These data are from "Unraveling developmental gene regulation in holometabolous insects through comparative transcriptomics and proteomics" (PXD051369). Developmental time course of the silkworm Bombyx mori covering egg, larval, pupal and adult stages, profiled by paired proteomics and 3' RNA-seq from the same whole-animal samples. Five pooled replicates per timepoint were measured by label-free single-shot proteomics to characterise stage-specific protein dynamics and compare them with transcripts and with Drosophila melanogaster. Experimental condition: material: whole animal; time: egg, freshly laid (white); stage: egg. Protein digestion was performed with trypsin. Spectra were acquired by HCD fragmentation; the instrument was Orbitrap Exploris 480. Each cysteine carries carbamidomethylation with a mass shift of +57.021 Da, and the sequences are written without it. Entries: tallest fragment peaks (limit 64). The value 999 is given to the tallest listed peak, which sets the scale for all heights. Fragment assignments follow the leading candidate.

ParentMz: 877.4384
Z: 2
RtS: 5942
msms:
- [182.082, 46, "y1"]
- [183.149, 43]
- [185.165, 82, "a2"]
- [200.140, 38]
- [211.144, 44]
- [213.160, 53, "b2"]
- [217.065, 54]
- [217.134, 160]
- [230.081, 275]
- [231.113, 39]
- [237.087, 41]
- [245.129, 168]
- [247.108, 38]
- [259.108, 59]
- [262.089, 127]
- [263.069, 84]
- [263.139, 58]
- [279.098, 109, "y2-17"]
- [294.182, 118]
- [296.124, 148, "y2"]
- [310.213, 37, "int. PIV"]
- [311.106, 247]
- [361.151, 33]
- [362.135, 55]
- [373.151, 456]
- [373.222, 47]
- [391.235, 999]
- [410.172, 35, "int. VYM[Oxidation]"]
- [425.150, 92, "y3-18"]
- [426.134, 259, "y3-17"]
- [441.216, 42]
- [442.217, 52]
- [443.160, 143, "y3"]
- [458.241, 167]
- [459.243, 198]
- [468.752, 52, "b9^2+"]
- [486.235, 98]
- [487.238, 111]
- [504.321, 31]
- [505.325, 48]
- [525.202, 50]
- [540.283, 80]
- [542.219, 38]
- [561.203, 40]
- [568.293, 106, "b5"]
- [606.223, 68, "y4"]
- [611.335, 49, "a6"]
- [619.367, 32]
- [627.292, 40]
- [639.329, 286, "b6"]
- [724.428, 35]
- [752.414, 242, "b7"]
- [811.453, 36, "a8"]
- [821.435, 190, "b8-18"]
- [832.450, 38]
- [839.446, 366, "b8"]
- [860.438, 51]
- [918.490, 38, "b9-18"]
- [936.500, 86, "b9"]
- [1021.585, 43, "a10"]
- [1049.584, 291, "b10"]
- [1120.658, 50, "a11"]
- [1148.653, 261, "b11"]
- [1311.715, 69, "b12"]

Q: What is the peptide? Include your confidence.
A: IVSMHALSPIVYM[Oxidation]NY, probability 99%

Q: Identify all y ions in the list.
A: y1, y2, y3 and y4.